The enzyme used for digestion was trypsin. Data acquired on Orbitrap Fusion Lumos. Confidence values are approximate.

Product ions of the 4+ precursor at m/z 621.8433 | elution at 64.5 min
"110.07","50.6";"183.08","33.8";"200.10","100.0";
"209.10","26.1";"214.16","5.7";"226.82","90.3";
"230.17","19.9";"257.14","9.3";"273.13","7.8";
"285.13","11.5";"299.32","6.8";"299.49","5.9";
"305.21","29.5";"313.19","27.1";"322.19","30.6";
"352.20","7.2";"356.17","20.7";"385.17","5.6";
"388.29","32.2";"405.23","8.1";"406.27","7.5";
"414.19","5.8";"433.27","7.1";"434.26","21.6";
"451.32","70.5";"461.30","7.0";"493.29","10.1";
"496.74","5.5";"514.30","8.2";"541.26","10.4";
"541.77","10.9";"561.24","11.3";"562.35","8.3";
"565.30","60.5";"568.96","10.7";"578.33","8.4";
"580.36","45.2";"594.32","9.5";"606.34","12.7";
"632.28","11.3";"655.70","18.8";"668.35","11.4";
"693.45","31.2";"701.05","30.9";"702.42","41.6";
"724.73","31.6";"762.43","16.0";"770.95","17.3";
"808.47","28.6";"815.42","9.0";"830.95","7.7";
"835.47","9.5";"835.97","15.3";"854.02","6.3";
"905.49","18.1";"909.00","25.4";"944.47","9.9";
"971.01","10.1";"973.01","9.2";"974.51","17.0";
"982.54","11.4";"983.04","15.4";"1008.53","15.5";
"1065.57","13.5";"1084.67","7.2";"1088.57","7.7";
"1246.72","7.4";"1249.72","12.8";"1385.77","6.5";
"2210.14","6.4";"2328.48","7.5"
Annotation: 451.32 -> y1 +K[TMTpro], 580.36 -> y2 +E, 693.45 -> y3 +L, 808.47 -> y4 +D, 702.42 -> y6^2 +YK[TMTpro], 770.95 -> y7^2 +H, 514.30 -> y7^3, 835.47 -> y8^2 +E, 909.00 -> y9^2 +F, 606.34 -> y9^3, 982.54 -> y10^2 +F, 701.05 -> y11^3 +H, 724.73 -> y12^3 +A, 762.43 -> y13^3 +I, 200.10 -> b2 +AQ, 313.19 -> b3 +I, 668.35 -> b6 +AHF, 815.42 -> b7 +F, 944.47 -> b8 +E, 541.26 -> b9^2 +H, 562.35 -> y2-H2O, 183.08 -> b2-NH3, 1008.53 -> b14-H2O^2, 209.10 -> internal AH, 257.14 -> internal HF-CO, 285.13 -> internal HF, 322.19 -> internal IAH, 356.17 -> internal AHF, 561.24 -> internal HFFE, 110.07 -> immonium H, 305.21 -> cleaved tag, 541.77 -> b9^2 13C, 835.97 -> y8^2 13C, 983.04 -> y10^2 13C
Likeliest peptide: AQIAHFFEHYK[TMTpro]DLEK[TMTpro]
Conf.: secure
Modifications: a TMTpro tag on K11 and a TMTpro tag on K15
Calculated mass: 2483.3458 Da
Matched intensity: 62%
Observed mass: 2483.344 Da
Order not shown by the fragments: A1-Q2, Y10-K11